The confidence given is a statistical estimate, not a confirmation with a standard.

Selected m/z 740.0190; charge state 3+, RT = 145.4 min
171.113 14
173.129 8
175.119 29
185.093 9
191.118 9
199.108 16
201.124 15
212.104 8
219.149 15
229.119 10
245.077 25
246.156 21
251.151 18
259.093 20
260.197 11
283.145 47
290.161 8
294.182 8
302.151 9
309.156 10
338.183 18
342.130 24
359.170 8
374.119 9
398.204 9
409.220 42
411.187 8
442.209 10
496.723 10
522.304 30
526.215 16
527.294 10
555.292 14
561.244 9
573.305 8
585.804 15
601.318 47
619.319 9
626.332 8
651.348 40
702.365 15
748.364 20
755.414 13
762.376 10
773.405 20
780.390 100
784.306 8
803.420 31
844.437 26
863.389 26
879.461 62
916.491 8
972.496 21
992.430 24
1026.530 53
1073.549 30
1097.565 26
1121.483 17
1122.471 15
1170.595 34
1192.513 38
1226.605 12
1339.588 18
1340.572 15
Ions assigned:
mz,ion
173.13,internal LS-CO
175.12,y1
185.09,internal SP
201.12,internal LS
229.12,internal VE
245.08,internal ED
246.16,y2
251.15,b2
259.09,internal EE
338.18,b3
374.12,internal EDE
409.22,y3
411.19,internal PPSE
496.72,b9++
522.30,y4
526.22,internal PPSED
561.24,b10++
619.32,b6
651.35,y5
748.36,b7
762.38,y6-H2O
780.39,y6
863.39,b8
879.46,y7
992.43,b9
1026.53,y8
1097.57,y9
1121.48,b10
1192.51,b11
1226.61,y10
1339.59,b12
Likeliest peptide: HLSPPSEDEEAFVEELYAR 99%
Modified residues: none; Error: +5.7 ppm; Explained intensity: 58%; Precursor neutral mass: 2217.035 Da; Stretches of unproven order: H1-L2, P4-S6
Probably mixed in: YFPTQAFNFAFK [z=2] - y2 294.18, y5 626.33, y7 844.44, y8 972.50, y9 1073.55, y10 1170.60

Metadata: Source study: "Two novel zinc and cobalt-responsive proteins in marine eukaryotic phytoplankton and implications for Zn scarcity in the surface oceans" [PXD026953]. Sample details: organism: Thalassiosira pseudonana; strain: CCMP1335; material: whole cells; treatment: cobalt added (no zinc); time: log phase; medium: EDTA-buffered trace metal seawater medium. Digestion: trypsin. The mass spectrometer used for acquisition was Q Exactive.